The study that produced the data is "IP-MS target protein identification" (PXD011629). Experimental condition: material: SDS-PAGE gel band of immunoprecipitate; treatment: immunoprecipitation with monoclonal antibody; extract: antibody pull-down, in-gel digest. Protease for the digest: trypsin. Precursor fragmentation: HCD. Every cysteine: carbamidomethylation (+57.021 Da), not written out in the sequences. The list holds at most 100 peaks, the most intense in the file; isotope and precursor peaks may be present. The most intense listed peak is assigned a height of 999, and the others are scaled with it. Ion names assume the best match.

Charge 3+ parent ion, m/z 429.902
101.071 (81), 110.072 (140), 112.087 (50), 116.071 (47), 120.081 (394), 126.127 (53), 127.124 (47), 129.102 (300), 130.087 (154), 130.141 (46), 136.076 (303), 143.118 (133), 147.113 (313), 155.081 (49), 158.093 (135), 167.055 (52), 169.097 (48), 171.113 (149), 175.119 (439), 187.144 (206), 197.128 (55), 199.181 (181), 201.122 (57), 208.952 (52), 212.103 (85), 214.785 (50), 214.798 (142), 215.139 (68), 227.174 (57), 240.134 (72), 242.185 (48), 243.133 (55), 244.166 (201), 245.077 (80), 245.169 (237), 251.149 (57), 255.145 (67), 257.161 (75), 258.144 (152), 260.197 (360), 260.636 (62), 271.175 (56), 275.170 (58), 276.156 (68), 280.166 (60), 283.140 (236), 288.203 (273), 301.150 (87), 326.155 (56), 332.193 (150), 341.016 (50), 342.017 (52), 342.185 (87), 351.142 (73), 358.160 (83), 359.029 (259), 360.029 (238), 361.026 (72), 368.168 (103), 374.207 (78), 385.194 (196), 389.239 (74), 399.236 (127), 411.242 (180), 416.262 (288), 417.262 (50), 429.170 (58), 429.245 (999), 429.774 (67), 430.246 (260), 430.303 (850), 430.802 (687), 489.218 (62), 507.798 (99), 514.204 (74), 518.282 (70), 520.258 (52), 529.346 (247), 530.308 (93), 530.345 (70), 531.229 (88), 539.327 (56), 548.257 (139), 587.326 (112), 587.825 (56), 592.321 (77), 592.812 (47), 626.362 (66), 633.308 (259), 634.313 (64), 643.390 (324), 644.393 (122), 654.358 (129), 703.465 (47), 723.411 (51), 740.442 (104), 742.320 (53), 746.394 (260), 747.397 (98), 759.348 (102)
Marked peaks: [(175.12, "y1 +R"), (288.20, "y2 +L"), (416.26, "y3 +Q"), (529.35, "y4 +L"), (643.39, "y5 +N"), (740.44, "y6 +P"), (530.31, "y8 2+ +RY"), (587.33, "y9 2+ +N"), (385.19, "b3 +NNR"), (548.26, "b4 +Y"), (759.35, "b6 +PN"), (158.09, "y1-NH3"), (271.18, "y2-NH3"), (399.24, "y3-NH3"), (626.36, "y5-NH3"), (723.41, "y6-NH3"), (368.17, "b3-NH3"), (531.23, "b4-NH3"), (742.32, "b6-NH3"), (101.07, "Imm-Q"), (112.09, "Imm-R-NH3"), (136.08, "Imm-Y"), (417.26, "y3 iso1"), (530.35, "y4 iso1"), (587.83, "y9 2+ iso1"), (644.39, "y5 iso1")]
Best match: NNRYPNLQLR (0.99)
Elemental formula: C55H90N20O16
Calculated mass: 1286.6844 Da
Intensity explained: 26%
Bond coverage: 9 of 9
Measured neutral mass: 1286.684 Da